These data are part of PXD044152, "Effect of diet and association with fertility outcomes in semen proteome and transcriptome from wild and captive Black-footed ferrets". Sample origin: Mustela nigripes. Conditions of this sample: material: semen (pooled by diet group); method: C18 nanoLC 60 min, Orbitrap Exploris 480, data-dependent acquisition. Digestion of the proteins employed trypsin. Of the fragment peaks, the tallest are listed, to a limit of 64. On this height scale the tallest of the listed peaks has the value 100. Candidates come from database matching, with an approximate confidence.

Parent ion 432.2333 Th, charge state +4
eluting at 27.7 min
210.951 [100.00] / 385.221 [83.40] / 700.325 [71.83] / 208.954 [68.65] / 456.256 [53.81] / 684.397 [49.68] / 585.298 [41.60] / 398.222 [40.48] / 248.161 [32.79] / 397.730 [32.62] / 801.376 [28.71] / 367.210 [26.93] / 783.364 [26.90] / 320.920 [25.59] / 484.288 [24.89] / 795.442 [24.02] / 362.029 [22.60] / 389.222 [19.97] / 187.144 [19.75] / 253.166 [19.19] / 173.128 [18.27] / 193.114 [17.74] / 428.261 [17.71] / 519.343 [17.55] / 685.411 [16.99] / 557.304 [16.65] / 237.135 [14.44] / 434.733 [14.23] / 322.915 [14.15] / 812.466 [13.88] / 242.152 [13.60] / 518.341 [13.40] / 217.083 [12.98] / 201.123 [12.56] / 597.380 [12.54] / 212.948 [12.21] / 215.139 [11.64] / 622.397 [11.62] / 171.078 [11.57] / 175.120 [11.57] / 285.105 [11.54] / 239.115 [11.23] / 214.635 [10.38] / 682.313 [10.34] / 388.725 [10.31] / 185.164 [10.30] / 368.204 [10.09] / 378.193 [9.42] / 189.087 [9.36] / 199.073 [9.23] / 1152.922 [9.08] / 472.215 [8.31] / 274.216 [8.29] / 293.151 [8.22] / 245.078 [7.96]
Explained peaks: 173.128 (internal SL-28), 187.144 (internal TL-28), 189.087 (internal DT-28), 193.114 (b3^2), 199.073 (internal DT-18), 201.123 (internal SL), 215.139 (internal TL), 217.083 (internal DT), 237.135 (internal VH), 239.115 (internal HT), 242.152 (internal LQ), 245.078 (internal ED), 248.161 (y2), 253.166 (b2-17), 293.151 (b5^2), 367.210 (b3-18), 385.221 (b3), 397.730 (y7-18^2), 398.222 (y7-17^2), 428.261 (a4), 456.256 (b4), 472.215 (internal RDAE), 484.288 (y4), 557.304 (a5), 585.298 (b5), 597.380 (y5), 682.313 (b6-18), 684.397 (y6), 700.325 (b6), 783.364 (b7-18), 795.442 (y7-17), 801.376 (b7), 812.466 (y7)
Call: LRDAEDTLQSLVHTK
Certainty: almost certain
Mods: none
Chemical formula: C73H124N22O26
Backbone bonds with an ion: 10 of 14
Neutral mass: 1724.904 Da
Order not fixed by the main ion series: L1-D3, V12-H13, T14-K15